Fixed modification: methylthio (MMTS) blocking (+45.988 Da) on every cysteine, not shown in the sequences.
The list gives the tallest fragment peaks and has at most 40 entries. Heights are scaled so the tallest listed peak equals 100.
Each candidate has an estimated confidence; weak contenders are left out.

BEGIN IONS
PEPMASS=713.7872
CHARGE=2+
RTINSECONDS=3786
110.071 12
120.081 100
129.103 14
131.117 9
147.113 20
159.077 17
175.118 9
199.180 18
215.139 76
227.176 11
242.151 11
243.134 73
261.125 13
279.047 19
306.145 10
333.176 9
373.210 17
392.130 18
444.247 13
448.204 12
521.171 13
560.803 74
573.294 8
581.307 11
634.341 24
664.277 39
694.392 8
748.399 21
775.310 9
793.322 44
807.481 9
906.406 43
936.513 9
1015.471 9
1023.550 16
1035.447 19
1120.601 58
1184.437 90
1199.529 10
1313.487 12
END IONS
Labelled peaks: y1 147.113 | y3 333.176 | y4 448.204 | y6 664.277 | y7 793.322 | y8 906.406 | y9 1035.447 | y10 1184.437 | y11 1313.487 | b2 243.134 | b3 392.130 | b4 521.171 | y1-H2O 129.103 | y7-H2O 775.310 | a2 215.139 | internal EC 279.047
Candidate: LECELESEDADK (near certain)
Modified residues: only the fixed ones | Elemental formula: C56H91N13O26S2 | Intensity explained: 51% | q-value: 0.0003 | Species: Rattus norvegicus | Precursor neutral mass: 1425.560 Da | Residues the ladder does not order: S7-E8, A10-D11

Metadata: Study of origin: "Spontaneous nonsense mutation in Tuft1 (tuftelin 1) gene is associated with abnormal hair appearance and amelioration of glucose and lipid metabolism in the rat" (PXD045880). The origin of the sample is Rattus norvegicus. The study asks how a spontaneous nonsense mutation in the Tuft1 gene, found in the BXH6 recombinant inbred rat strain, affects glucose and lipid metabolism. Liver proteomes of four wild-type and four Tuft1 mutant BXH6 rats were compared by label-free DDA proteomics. Recorded for this sample: strain: BXH6 recombinant inbred; material: liver; genotype: Tuft1 nonsense mutant. The digestion used trypsin. Spectra were acquired by HCD fragmentation; the instrument was Orbitrap Exploris 480.